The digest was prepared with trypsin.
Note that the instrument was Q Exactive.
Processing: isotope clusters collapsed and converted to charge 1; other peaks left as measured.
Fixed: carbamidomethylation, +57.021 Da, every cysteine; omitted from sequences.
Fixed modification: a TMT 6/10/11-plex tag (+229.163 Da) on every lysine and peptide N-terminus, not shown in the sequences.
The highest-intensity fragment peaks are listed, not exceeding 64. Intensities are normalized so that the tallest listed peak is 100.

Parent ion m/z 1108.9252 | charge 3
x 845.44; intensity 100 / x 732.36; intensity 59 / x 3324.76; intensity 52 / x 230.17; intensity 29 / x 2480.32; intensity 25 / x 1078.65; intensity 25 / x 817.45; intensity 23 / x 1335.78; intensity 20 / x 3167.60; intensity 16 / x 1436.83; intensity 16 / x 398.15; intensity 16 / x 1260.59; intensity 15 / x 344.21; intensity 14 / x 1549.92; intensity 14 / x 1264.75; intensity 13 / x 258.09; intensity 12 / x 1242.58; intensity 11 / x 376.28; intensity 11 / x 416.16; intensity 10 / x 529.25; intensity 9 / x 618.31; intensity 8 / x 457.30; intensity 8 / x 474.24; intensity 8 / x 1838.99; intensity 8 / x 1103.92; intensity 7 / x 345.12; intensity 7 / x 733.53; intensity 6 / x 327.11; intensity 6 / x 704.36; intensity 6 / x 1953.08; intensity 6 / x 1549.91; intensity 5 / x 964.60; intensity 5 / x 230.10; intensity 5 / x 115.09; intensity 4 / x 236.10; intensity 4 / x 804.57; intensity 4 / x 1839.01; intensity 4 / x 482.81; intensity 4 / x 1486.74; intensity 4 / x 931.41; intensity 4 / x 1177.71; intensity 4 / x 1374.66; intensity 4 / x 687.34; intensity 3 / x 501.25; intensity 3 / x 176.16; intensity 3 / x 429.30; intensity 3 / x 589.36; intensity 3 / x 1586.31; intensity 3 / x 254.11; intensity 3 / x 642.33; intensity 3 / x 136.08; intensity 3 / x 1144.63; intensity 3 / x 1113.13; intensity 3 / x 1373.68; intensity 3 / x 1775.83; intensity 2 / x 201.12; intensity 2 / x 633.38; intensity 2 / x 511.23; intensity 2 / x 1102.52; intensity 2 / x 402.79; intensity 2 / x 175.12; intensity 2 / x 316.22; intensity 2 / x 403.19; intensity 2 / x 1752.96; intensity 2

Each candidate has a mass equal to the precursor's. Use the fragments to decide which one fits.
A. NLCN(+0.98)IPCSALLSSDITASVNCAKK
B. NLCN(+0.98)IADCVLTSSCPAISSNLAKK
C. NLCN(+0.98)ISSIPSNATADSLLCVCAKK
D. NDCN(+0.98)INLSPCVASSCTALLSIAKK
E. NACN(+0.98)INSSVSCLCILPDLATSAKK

A fits best. Compare the matched b and y ions: 24 for A, 9 for B, 11 for C, 5 for D and 5 for E.

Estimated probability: 0.95
Marked peaks: y1 = 376.28 | y2 = 733.53 | y3 = 804.57 | y3^2 = 402.79 | y4 = 964.60 | y4^2 = 482.81 | y5 = 1078.65 | y6 = 1177.71 | y6^2 = 589.36 | y7 = 1264.75 | y8 = 1335.78 | y9 = 1436.83 | y10 = 1549.92 | y13 = 1839.01 | y19 = 2480.32 | b1 = 344.21 | b2 = 457.30 | b4 = 732.36 | b5 = 845.44 | b7 = 1102.52 | b9 = 1260.59 | b10 = 1373.68 | b11 = 1486.74 | b14 = 1775.83 | b9-18 = 1242.58 | a1 = 316.22 | a2 = 429.30 | a4 = 704.36 | a5 = 817.45 | precursor = 3324.76 | internal LS = 201.12 | internal PC-28 = 230.10 | internal PC = 258.09 | internal PCS-18 = 327.11 | internal PCS = 345.12 | internal LSSD = 403.19 | internal PCSA = 416.16 | internal PCSAL = 529.25 | internal PCSALL = 642.33 | intact tag = 230.17